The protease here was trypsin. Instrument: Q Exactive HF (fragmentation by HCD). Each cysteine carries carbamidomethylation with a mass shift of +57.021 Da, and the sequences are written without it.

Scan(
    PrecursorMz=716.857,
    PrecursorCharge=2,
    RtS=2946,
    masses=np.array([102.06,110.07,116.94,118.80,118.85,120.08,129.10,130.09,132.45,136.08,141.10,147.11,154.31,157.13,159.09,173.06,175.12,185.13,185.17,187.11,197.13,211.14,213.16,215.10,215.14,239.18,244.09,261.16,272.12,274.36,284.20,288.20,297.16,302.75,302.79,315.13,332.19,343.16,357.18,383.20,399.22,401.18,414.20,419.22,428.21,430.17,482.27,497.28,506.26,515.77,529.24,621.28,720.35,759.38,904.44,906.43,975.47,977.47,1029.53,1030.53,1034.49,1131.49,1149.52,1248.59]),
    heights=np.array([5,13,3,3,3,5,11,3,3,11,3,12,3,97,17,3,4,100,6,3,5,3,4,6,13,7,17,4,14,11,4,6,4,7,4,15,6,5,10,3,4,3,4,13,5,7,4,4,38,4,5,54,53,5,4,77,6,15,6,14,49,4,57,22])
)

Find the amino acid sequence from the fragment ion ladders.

For precursor m/z 716.857 and charge 2+: neutral mass 1431.699 Da.

y series read C-terminus first; origin at water plus a proton (19.018):
y1 147.11: +128.09 = K
y3 332.19: +185.08 = possibly A + N, or G + Q
y4 419.22: +87.03 = S
y5 506.26: +87.04 = S
y6 621.28: +115.02 = D
y7 720.35: +99.07 = V
y8 906.43: +186.08 = W
y9 977.47: +71.04 = A
y10 1034.49: +57.02 = G
y11 1149.52: +115.03 = D
y12 1248.59: +99.07 = V
What remains between the final y ion and the whole peptide (MH+)? 184.12 = possibly A + L/I

Beginning at a proton (1.007), read the b ions from the N-terminus:
b2 185.13: +184.12 = possibly A + L/I
b3 284.20: +99.07 = V
b4 399.22: +115.02 = D

What the steps support is <gap 184.12>VDGAWVDSS<gap 185.08>K; they leave the rest open.

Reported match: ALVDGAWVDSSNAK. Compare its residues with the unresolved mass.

AL accounts for the 184.12 gap (calc. 184.121).
NA accounts for the 185.08 gap (calc. 185.080).
Peptide mass: 1431.699 Da (calculated).

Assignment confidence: very high, 99%
Peak annotations: 129.10 [y1-H2O]; 130.09 [y1-NH3]; 147.11 [y1]; 157.13 [a2]; 159.09 [W immonium]; 173.06 [internal DG]; 185.13 [b2]; 185.17 [internal LV-CO]; 213.16 [internal LV]; 215.10 [internal VD]; 244.09 [internal DGA]; 272.12 [internal VDG]; 284.20 [b3]; 332.19 [y3]; 343.16 [internal VDGA]; 399.22 [b4]; 401.18 [internal WVD]; 419.22 [y4]; 430.17 [internal DGAW]; 506.26 [y5]; 621.28 [y6]; 720.35 [y7]; 906.43 [y8]; 977.47 [y9]; 1034.49 [y10]; 1149.52 [y11]; 1248.59 [y12]